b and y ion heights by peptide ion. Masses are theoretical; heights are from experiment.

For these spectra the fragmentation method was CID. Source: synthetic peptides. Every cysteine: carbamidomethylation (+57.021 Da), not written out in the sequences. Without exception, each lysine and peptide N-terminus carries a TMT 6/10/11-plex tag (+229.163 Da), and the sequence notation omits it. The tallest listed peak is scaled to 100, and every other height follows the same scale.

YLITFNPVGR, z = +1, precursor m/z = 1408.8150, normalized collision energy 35
393.2336	2	b1
428.2616	3	y4
506.3176	24	b2
542.3045	4	y5
619.4017	31	b3
689.3729	4	y6
720.4493	26	b4
790.4206	3	y7
867.5178	26	b5
903.5047	3	y8
981.5607	100	b6
1016.5887	4	y9
1078.6134	13	b7
1177.6819	20	b8
1234.7034	25	b9

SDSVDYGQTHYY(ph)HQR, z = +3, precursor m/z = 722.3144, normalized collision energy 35
303.1775	6	y2
317.2022	2	b1
423.6684	2	y5++
432.2292	17	b2
440.2365	10	y3
492.1978	24	y6++
519.2612	5	b3
542.7216	14	y7++
606.7509	2	y8++
618.3297	10	b4
635.2617	12	y9++
660.3069	17	b10++
683.2661	34	y4
716.7933	40	y10++
733.3566	100	b5
741.8386	7	b11++
774.3068	4	y11++
823.8410	3	y12++
846.3294	43	y5
863.3534	6	b12++
867.3571	13	y13++
896.4199	13	b6
924.8705	3	y14++
931.8829	12	b13++
953.4413	12	b7
983.3884	21	y6
995.9121	15	b14++
1081.4999	9	b8
1084.4360	8	y7
1182.5476	10	b9
1269.5161	1	y9
1319.6066	1	b10

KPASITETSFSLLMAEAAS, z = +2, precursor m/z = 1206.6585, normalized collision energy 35
587.4281	6	b1
687.4056	2	b9++
760.9399	4	b10++
804.4559	13	b11++
805.4124	2	y8
842.5500	1	b4
860.9979	15	b12++
917.5400	71	b13++
955.6341	4	b5
983.0602	45	b14++
1018.5787	43	b15++
1056.6818	2	b6
1083.1001	78	b16++
1118.6187	100	b17++
1154.1372	80	b18++
1185.7244	6	b7
1286.7720	4	b8
1373.8041	2	b9
1520.8724	4	b10
1607.9045	2	b11
1720.9885	4	b12
1825.8888	2	y18
1834.0726	3	b13
1965.1132	1	b14

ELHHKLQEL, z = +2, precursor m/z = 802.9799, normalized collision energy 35
359.2128	20	b1
472.2969	24	b2
498.8056	2	y6++
502.2871	1	y4
552.3399	48	b5++
567.3351	3	y7++
608.8820	25	b6++
609.3558	49	b3
623.8771	7	y8++
672.9113	71	b7++
737.4326	100	b8++
746.4147	61	b4
859.5450	24	y5
996.6039	33	y6
1103.6726	2	b5
1133.6628	20	y7
1216.7566	2	b6
1246.7469	12	y8

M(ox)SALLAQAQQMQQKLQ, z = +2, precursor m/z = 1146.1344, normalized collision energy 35
535.2748	6	b3
617.4184	12	y3
648.3588	12	b4
745.4769	12	y4
761.4429	18	b5
832.4800	18	b6
873.5355	12	y5
960.5386	18	b7
1004.5760	18	y6
1016.5578	59	b14++
1031.5757	12	b8
1073.0999	100	b15++
1132.6346	6	y7
1260.6931	24	y8
1287.6929	6	b10
1331.7303	35	y9
1459.7888	35	y10
1530.8259	35	y11
1643.9100	18	y12
1756.9941	6	y13

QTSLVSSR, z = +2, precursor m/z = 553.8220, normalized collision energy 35
175.1190	16	y1
224.6293	2	y4++
262.1510	7	y2
281.1714	1	y5++
349.1830	11	y3
358.2288	25	b1
375.2112	4	y7++
448.2514	23	y4
459.2765	15	b2
546.3085	26	b3
561.3355	9	y5
648.3675	23	y6
659.3926	69	b4
749.4152	59	y7
758.4610	100	b5
845.4930	35	b6
932.5250	21	b7

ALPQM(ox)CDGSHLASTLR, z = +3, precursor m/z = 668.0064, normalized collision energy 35
301.2073	11	b1
399.2350	33	y7++
414.2914	67	b2
471.2618	67	y9++
476.2827	33	y4
528.7753	11	y10++
547.3198	100	y5
608.7906	22	y11++
639.4027	67	b4
660.4039	44	y6
671.8077	22	b10++
682.3083	11	y12++
728.3497	78	b11++
763.8683	33	b12++
786.4381	44	b5
794.8640	11	y14++
797.4628	33	y7
807.3843	11	b13++
851.4060	11	y15++
884.4948	11	y8
914.4502	22	b15++
941.5163	22	y9
1056.5432	11	y10
1061.4957	33	b7
1205.5492	11	b9
1216.5739	11	y11

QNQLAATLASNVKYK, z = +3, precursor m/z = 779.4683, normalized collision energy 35
358.2288	34	b1
376.2757	49	y1
448.8021	18	y3++
472.2717	19	b2
498.3363	35	y4++
539.3391	62	y2
555.3578	21	y5++
598.8738	63	y6++
600.3303	71	b3
634.3923	56	y7++
690.9344	27	y8++
713.4144	73	b4
741.4583	23	y9++
784.4515	27	b5
812.4954	62	y11++
855.4886	37	b6
869.0374	31	y12++
896.5970	70	y3
899.5330	96	b13++
933.0667	35	y13++
956.5363	38	b7
981.0646	80	b14++
990.0881	100	y14++
995.6653	36	y4
1069.6204	20	b8
1109.7083	25	y5
1140.6575	27	b9
1196.7404	38	y6
1227.6895	10	b10
1267.7775	26	y7
1341.7324	7	b11
1380.8615	10	y8
1440.8008	6	b12
1481.9092	10	y9
1552.9463	6	y10
1623.9834	4	y11

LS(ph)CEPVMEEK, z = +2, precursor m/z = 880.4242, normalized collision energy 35
343.2543	23	b1
376.2757	35	y1
481.2649	2	y6++
505.3183	24	y2
510.2526	5	b2
545.7863	2	y7++
634.3609	17	y3
670.2833	5	b3
709.3007	5	y9++
765.4014	28	y4
799.3259	50	b4
864.4698	11	y5
961.5226	100	y6
995.4470	10	b6
1090.5652	13	y7
1126.4875	7	b7
1250.5958	43	y8
1255.5302	9	b8
1384.5728	12	b9
1417.5942	4	y9